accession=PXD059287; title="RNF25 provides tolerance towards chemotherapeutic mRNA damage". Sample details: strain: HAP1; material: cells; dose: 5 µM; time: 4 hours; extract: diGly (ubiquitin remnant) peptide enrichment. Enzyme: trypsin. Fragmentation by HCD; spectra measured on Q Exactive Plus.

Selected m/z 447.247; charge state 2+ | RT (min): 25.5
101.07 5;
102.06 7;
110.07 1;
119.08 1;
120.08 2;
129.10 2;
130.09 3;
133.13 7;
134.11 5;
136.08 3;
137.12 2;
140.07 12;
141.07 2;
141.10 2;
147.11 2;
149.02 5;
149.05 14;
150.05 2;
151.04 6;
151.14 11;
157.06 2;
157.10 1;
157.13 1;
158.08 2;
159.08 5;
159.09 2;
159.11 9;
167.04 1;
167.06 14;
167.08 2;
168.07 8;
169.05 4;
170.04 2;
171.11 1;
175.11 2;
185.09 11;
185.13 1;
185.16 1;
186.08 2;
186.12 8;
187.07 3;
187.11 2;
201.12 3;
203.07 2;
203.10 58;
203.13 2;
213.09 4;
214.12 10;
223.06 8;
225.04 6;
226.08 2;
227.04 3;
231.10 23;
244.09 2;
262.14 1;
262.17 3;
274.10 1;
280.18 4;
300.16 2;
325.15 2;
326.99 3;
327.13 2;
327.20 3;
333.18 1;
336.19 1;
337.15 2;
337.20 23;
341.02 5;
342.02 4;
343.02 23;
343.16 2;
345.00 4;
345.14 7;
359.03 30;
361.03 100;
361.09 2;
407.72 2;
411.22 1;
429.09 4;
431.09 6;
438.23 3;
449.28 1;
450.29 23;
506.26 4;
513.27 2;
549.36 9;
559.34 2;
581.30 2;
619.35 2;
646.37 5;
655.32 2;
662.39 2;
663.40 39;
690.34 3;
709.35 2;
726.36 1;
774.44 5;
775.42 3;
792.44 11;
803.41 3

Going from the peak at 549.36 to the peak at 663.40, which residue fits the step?
Observed 114.04, residue mass 114.04, matched to asparagine (N).

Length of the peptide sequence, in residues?
Its length is 7 residues.

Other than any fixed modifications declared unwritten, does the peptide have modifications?
Yes, the peptide has a heavy SILAC label on K5 and a heavy SILAC label on R7.

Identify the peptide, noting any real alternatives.
TENDK(+8)IR(+10) [90%]

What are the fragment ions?
102.06 is imm E, 185.13 is y1, 203.10 is a2, 213.09 is b2-H2O, 231.10 is b2, 327.13 is b3-H2O, 345.14 is b3, 438.23 is precursor-H2O++, 549.36 is y4, 646.37 is y5-NH3, 663.40 is y5, 709.35 is b6, 774.44 is y6-H2O, 792.44 is y6